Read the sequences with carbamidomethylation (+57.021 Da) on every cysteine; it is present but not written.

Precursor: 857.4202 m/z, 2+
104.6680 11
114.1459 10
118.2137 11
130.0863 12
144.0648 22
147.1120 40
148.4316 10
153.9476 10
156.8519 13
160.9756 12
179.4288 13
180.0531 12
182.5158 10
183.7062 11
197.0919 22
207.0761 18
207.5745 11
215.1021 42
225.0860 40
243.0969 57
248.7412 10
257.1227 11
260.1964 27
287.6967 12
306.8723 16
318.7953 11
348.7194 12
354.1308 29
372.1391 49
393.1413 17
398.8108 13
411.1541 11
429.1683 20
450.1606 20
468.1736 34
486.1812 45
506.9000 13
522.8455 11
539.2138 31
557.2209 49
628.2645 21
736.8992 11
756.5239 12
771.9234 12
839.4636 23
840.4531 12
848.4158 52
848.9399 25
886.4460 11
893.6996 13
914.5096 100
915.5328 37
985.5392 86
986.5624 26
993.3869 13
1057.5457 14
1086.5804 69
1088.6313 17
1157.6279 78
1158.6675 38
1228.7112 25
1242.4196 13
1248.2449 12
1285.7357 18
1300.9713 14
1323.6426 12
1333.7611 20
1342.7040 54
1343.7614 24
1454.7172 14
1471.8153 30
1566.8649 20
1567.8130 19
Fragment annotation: y1 (147.1120) | y2 (260.1964) | y8 (914.5096) | y9 (985.5392) | y10 (1086.5804) | y11 (1157.6279) | y14 (1342.7040) | b2 (243.0969) | b3 (372.1391) | b4 (429.1683) | b5 (486.1812) | b6 (557.2209) | b7 (628.2645) | y1-NH3 (130.0863) | y7-H2O (839.4636) | y7-NH3 (840.4531) | y15-NH3 (1454.7172) | b2-H2O (225.0860) | b3-H2O (354.1308) | b4-H2O (411.1541) | b5-H2O (468.1736) | b6-H2O (539.2138) | a1 (144.0648) | a2 (215.1021) | parent-H2O 2+ (848.4158) | int. GGAA (257.1227)
Best match: (ac)-EAEGGAATAGPSREQLK, probability 0.99
Mods: acetylation on the N-terminus | Precursor error: -4.1 ppm | Explained intensity: 58% | Protein: Vacuolar protein sorting-associated protein 18 homolog (VPS18, Q9P253) | Organism: Homo sapiens | Measured neutral mass: 1712.826 Da

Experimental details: The sample was taken from Homo sapiens. The enzyme used for digestion was trypsin. Method used for fragmentation: HCD.